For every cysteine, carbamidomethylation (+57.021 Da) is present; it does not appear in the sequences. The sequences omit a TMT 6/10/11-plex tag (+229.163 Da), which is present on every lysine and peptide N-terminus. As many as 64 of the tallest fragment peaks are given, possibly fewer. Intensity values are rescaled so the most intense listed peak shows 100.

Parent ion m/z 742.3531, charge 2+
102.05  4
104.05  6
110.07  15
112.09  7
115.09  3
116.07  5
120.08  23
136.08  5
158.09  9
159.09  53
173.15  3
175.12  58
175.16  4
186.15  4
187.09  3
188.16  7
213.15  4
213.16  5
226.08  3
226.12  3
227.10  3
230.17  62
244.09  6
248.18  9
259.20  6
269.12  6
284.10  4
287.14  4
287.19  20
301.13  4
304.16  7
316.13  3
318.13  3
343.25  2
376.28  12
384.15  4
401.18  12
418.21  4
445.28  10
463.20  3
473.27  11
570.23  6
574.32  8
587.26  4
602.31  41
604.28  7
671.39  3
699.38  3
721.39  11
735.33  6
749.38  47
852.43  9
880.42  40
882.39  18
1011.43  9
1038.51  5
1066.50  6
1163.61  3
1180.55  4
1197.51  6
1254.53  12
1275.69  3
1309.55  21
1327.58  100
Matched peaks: 175.12: y1, 304.16: y2, 418.21: y3, 604.28: y4, 735.33: y5, 882.39: y6, 1011.43: y7, 1197.51: y8, 287.19: b1, 473.27: b2, 602.31: b3, 749.38: b4, 880.42: b5, 1066.50: b6, 1180.55: b7, 158.09: y1-NH3, 287.14: y2-NH3, 401.18: y3-NH3, 587.26: y4-NH3, 259.20: a1, 445.28: a2, 574.32: a3, 721.39: a4, 852.43: a5, 1038.51: a6, 226.08: internal NE-H2O, 244.09: internal NE, 301.13: internal WN, 316.13: internal WE, 318.13: internal MW, 463.20: internal WEF, 102.05: immonium E, 104.05: immonium M, 112.09: immonium R-NH3, 120.08: immonium F, 159.09: immonium W, 230.17: intact tag
Assignment: GWEFMWNER
Est. probability: 99%
Modifications: only the fixed ones
Molecular formula: C66[13C]4H95N16[15N]O17S
Calculated monoisotopic mass: 1482.6917 Da
Explained intensity: 68%
Cleavages seen: 8 of 8
Stretches of unproven order: none

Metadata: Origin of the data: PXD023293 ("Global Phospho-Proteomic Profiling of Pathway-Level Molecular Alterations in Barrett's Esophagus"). In terms of species, the sample is from Homo sapiens. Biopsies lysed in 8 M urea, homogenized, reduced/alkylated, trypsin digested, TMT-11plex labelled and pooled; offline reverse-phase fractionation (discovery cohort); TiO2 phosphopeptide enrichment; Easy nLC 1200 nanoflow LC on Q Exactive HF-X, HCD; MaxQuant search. The digest was prepared with trypsin. The peptides were measured on Q Exactive HF-X. Charge deconvolution was applied to those fragments whose charge was readable.